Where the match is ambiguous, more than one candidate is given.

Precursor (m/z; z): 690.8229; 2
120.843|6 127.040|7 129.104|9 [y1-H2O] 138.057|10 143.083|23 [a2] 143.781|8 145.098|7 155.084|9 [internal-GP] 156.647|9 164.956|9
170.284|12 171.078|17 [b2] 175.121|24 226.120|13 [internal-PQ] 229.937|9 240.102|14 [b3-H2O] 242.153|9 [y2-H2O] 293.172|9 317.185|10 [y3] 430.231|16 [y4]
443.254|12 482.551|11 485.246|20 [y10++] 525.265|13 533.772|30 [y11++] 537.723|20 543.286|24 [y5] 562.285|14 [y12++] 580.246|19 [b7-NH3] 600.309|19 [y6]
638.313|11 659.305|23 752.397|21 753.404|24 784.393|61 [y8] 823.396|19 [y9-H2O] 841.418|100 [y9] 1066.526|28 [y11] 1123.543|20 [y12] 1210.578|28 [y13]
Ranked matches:
1. GP(+15.99)SGPQGPSGP(+15.99)P(+15.99)GP(+15.99)K | moderate, 75%
2. another sequence or form | very low, 25%
Precursor neutral mass: 1379.631 Da

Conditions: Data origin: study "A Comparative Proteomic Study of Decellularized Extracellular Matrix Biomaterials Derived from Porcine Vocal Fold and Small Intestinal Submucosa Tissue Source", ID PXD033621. Sampled organism(s): Sus scrofa. Sample conditions: material: small intestinal submucosa; treatment: decellularized (commercial). Protein digestion was performed with trypsin. The mass spectrometer was Orbitrap Fusion.